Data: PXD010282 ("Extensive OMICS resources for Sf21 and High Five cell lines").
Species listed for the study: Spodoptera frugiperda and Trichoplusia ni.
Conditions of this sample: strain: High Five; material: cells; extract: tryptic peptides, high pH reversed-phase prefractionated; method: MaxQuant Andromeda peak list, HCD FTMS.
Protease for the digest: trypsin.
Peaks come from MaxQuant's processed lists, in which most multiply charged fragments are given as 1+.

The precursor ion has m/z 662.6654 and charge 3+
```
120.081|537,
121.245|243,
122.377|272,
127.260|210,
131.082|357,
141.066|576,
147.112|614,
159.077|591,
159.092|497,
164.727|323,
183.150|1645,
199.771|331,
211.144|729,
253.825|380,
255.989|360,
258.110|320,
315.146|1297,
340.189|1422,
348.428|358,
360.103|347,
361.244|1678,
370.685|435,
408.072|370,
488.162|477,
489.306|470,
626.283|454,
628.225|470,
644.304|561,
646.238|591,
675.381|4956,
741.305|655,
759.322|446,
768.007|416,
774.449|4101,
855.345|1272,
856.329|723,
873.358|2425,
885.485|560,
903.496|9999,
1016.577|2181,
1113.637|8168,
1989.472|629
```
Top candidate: GTQEDDLNPLEVWQTIK (99%)
Chemical formula: C87H136N22O31; Calculated mass: 1984.9742 Da; Mass error: +0.1 ppm; Explained intensity: 89%; Bonds covered: 11 of 16
Interpreted peaks: a2 (131.082), b2-18 (141.066), y1 (147.112), b2 (159.077), Imm-W (159.092), int(PL-28) (183.150), int(PL) (211.144), int(QE) (258.110), int(WQ) (315.146), int(PLE) (340.189), int(EDD) (360.103), y3 (361.244), int(QEDD) (488.162), y4 (489.306), b6-18 (628.225), b6 (646.238), y5 (675.381), b7-18 (741.305), b7 (759.322), y6 (774.449), b8-18 (855.345), b8-17 (856.329), b8 (873.358), y7-18 (885.485), y7 (903.496), y8 (1016.577), y9 (1113.637)